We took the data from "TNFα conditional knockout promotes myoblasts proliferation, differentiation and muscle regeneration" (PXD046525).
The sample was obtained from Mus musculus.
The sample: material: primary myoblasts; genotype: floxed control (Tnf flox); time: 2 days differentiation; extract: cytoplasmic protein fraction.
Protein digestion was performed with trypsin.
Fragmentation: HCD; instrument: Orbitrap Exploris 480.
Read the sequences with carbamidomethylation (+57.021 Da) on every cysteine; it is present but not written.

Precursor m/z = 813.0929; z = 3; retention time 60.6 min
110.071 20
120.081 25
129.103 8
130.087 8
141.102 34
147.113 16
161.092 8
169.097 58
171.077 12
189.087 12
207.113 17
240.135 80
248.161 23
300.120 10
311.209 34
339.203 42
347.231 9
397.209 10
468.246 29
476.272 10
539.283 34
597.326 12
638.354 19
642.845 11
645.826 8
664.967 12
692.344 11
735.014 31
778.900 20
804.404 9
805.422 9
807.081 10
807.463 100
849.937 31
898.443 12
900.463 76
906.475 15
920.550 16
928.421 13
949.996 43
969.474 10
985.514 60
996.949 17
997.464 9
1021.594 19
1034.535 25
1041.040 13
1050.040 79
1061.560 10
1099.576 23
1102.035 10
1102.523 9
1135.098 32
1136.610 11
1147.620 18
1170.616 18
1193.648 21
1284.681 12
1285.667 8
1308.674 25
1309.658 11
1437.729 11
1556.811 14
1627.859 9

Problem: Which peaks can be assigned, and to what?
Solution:
147.113: y1 +K
248.161: y2 +T
347.231: y3 +V
476.272: y4 +E
692.344: y6 +TD
906.475: y8 +TL
1034.535: y9 +Q
1147.620: y10 +I
1284.681: y11 +H
642.845: y11^2
778.900: y14^2 +GSQ
849.937: y16^2 +AA
900.463: y17^2 +T
949.996: y18^2 +V
985.514: y19^2 +A
1050.040: y20^2 +E
1099.576: y21^2 +V
1135.098: y22^2 +A
1170.616: y23^2 +A
169.097: b2 +PA
240.135: b3 +A
339.203: b4 +V
468.246: b5 +E
539.283: b6 +A
638.354: b7 +V
645.826: b14^2
129.103: y1-H2O
130.087: y1-NH3
1041.040: y20-H2O^2
141.102: a2
311.209: a4
807.081: parent-H2O^3
110.071: H immonium

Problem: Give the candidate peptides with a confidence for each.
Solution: PAAVEAVTAAGSQHIQTLTDEVTK
Confidence: 0.99

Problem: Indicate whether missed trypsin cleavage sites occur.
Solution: Missed sites: 0.